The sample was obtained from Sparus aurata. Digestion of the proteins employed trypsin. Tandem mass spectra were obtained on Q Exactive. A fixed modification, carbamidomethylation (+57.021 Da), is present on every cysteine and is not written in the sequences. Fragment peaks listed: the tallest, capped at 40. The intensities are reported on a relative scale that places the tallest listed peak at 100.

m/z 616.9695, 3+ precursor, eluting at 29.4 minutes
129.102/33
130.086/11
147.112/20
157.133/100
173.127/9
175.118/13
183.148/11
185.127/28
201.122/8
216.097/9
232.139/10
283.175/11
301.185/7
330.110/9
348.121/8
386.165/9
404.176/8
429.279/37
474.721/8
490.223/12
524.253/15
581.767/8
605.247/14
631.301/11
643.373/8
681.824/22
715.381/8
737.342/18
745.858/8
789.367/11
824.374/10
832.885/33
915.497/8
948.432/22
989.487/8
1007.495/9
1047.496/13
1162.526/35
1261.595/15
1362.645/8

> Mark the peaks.
- y1, 175.118
- y2, 232.139
- y4, 490.223
- y5, 605.247
- y8, 948.432
- y8++, 474.721
- y9, 1047.496
- y9++, 524.253
- y10, 1162.526
- y10++, 581.767
- y11, 1261.595
- y11++, 631.301
- y12, 1362.645
- y12++, 681.824
- y13++, 745.858
- y14++, 789.367
- y15++, 832.885
- b2, 185.127
- y13-NH3++, 737.342
- y15-NH3++, 824.374
- a2, 157.133
- int. IS-CO, 173.127
- int. IS, 201.122
- int. SQ, 216.097
- int. SSQT, 404.176

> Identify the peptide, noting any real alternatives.
AISSQTVDVNTKDEEGR
Match probability: 99%
Runners-up: none in contention

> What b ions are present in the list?
b2.

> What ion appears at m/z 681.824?
The ion y12++ gives the peak at m/z 681.824; it corresponds to the last 12 residues (TVDVNTKDEEGR), charge 2+.